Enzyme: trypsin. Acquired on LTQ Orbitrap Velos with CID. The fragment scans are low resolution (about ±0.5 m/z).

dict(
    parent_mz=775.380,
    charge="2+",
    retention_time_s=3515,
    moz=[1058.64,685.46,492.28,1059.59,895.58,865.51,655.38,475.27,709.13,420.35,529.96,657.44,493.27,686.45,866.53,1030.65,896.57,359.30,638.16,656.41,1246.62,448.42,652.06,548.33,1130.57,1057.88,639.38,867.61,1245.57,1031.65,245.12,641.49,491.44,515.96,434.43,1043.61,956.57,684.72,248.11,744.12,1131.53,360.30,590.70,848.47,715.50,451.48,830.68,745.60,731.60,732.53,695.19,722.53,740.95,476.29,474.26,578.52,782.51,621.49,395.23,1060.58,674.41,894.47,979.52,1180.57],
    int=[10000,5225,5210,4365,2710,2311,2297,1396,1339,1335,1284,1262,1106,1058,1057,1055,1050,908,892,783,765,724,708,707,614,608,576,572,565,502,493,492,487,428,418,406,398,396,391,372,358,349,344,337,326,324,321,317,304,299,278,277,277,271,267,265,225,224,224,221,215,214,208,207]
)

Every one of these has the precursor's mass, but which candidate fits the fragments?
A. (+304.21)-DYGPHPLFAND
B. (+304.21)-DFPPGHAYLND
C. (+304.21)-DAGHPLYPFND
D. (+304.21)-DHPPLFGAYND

Answer: C
In terms of matched b and y ions, the counts are 5 for A, 8 for B, 18 for C and 7 for D.

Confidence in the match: confident
Fragment assignments:
m/z 1058.64: b7+
m/z 685.46: b4+
m/z 492.28: y4+
m/z 1059.59: y9+
m/z 895.58: b6+
m/z 865.51: y7+
m/z 655.38: y5+
m/z 475.27: y4-NH3+
m/z 709.13: b10++
m/z 420.35: b1+
m/z 529.96: b7++
m/z 657.44: a4+
m/z 493.27: y4+ isotope
m/z 686.45: b4+ isotope
m/z 866.53: y7+ isotope
m/z 1030.65: a7+
m/z 896.57: b6+ isotope
m/z 656.41: y5+ isotope
m/z 548.33: b3+
m/z 1130.57: y10+
m/z 491.44: b2+
m/z 248.11: y2+
m/z 1131.53: y10+ isotope
m/z 848.47: y7-NH3+
m/z 476.29: y4-NH3+ isotope
m/z 474.26: y4-H2O+
m/z 782.51: b5+
m/z 395.23: y3+
m/z 1060.58: y9+ isotope